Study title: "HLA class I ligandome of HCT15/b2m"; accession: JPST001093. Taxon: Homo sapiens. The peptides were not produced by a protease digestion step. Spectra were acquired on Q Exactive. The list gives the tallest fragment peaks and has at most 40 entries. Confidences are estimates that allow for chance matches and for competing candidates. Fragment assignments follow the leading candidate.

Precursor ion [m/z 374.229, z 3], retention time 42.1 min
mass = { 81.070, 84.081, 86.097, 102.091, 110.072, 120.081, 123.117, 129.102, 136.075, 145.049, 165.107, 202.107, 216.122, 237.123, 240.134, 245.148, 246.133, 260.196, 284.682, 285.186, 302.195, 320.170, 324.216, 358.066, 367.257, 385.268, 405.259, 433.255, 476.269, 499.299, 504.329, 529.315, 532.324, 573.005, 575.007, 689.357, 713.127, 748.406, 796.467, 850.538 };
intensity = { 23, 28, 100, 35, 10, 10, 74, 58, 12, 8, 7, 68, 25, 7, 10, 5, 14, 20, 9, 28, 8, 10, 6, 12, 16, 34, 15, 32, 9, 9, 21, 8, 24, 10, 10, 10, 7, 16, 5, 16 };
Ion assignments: 260.20 y2; 476.27 y4; 320.17 b2; 433.26 b3; 532.32 b4; 405.26 a3; 504.33 a4; 84.08 immonium K-NH3; 86.10 immonium L/I; 136.08 immonium Y
Plausible peptides: {"RYLVISEKL": "very strong"}
Monoisotopic mass: 1119.6652 Da; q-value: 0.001; Protein: Leucine-rich repeat-containing protein 42 (LRRC42, Q9Y546); Position in protein: 158-166; Observed mass: 1119.665 Da; Residues the ladder does not order: R1-Y2, S6-E7, K8-L9